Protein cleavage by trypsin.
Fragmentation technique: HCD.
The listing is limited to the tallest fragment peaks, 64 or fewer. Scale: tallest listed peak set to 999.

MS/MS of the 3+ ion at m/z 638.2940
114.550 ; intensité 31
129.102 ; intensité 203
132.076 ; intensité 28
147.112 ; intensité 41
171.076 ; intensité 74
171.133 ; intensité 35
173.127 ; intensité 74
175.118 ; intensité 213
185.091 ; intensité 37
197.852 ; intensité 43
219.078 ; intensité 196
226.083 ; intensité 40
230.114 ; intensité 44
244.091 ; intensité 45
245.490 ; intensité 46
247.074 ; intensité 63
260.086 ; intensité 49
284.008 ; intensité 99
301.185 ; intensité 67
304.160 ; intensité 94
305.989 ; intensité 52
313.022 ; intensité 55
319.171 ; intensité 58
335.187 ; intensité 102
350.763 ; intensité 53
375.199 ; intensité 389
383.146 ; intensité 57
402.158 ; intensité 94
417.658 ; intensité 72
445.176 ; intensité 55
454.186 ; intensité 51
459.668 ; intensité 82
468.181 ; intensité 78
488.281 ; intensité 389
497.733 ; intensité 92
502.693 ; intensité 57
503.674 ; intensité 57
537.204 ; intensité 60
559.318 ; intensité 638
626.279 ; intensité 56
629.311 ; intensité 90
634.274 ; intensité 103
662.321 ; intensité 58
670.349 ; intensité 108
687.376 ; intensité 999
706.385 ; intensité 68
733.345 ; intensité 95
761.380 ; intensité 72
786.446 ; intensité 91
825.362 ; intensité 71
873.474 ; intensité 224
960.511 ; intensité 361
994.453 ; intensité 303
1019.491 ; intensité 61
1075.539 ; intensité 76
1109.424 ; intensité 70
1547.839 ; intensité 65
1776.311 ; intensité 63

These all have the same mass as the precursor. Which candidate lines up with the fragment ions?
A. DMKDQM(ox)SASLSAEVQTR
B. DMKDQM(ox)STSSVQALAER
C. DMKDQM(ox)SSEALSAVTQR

B = DMKDQM(ox)STSSVQALAER.

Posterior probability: 0.95
Labelled peaks: y1 at 175.118, a2 at 219.078, int. DQ at 244.091, b2 at 247.074, y2 at 304.160, y6-H2O++ at 335.187, y3 at 375.199, b6++ at 383.146, b7-H2O++ at 417.658, b8-H2O++ at 468.181, y4 at 488.281, y5 at 559.318, y6-NH3 at 670.349, y6 at 687.376, y7 at 786.446, y8 at 873.474, y9 at 960.511, b10-H2O at 1109.424